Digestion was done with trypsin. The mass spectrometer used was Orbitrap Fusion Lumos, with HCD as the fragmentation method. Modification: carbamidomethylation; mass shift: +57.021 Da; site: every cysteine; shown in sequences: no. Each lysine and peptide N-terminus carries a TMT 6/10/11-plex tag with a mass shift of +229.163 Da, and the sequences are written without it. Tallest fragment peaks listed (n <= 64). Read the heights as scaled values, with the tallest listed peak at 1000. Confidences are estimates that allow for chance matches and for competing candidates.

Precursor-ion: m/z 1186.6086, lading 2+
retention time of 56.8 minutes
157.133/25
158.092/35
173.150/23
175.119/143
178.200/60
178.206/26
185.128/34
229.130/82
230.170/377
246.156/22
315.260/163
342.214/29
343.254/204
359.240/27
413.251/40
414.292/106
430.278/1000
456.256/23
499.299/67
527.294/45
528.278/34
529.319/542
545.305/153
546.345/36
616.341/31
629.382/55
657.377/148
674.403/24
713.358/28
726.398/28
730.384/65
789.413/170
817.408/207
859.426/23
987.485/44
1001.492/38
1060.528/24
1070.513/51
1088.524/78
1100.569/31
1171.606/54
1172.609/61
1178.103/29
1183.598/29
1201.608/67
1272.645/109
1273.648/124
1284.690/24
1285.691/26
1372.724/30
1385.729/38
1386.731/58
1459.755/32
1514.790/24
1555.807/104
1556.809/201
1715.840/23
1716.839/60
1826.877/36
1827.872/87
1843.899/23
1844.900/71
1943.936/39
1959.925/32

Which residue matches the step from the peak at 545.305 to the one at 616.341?
Subtraction gives 71.036, which matches the residue mass of alanine (A) (71.037).

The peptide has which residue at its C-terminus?
R, arginine.

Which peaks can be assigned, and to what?
y1: 175.119
y2: 246.156
y3: 359.240
y4: 430.278
y5: 545.305
y6: 616.341
y7: 730.384
y8: 859.426
y9: 987.485
y10: 1100.569
y11: 1171.606
y12: 1284.690
y15: 1555.807
y16: 1715.840
y17: 1843.899
b1: 343.254
b2: 414.292
b3: 529.319
b4: 657.377
b5: 817.408
b7: 1001.492
b8: 1088.524
b9: 1201.608
b10: 1272.645
b11: 1385.729
y1-NH3: 158.092
y2-NH3: 229.130
y3-NH3: 342.214
y4-NH3: 413.251
y5-NH3: 528.278
y7-NH3: 713.358
y17-NH3: 1826.877
b8-H2O: 1070.513
b9-H2O: 1183.598
a1: 315.260
a4: 629.382
a5: 789.413
a8: 1060.528
precursor-NH3 2+: 1178.103
internal LA-CO: 157.133
internal LA: 185.128
tag ion: 230.170
y11 iso1: 1172.609
b10 iso1: 1273.648
y12 iso1: 1285.691
b11 iso1: 1386.731

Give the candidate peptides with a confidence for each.
IADQCPSSLAIQENAN(deam)ALAR (secure)

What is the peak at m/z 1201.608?
The ion at m/z 1201.608 is b9, corresponding to the first 9 residues (IADQCPSSL), charge 1+.